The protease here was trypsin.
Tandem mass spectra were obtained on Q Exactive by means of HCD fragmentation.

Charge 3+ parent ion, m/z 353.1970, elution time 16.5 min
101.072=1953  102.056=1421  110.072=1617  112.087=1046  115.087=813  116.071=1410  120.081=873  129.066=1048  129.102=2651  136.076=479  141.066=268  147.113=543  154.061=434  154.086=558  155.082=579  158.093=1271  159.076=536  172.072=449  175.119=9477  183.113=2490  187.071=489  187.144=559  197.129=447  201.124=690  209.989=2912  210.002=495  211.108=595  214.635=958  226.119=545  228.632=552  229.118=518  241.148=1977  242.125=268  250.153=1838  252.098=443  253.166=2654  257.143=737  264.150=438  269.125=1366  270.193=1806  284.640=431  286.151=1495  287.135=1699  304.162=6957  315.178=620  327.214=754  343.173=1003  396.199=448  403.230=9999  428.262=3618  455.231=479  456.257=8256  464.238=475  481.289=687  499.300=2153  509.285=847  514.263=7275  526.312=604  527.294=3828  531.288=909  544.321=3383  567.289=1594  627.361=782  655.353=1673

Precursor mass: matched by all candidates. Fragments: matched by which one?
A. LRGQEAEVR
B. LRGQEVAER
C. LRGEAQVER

LRGEAQVER, listed as C.

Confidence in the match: 0.99
Fragment matches: imm Q = 101.07; imm E = 102.06; imm R-17 = 112.09; y1-17 = 158.09; int GE-28 = 159.08; y1 = 175.12; int GE = 187.07; int VE-28 = 201.12; int VE-18 = 211.11; b4^2 = 228.63; int VE = 229.12; b2-17 = 253.17; y4-18^2 = 257.14; b5^2 = 264.15; b2 = 270.19; y2-18 = 286.15; y2-17 = 287.14; y2 = 304.16; b3 = 327.21; int RGE = 343.17; y3 = 403.23; a4 = 428.26; b4 = 456.26; y8-17^2 = 464.24; a5 = 499.30; b5-18 = 509.29; y4-17 = 514.26; b5 = 527.29; y4 = 531.29; a6 = 627.36; b6 = 655.35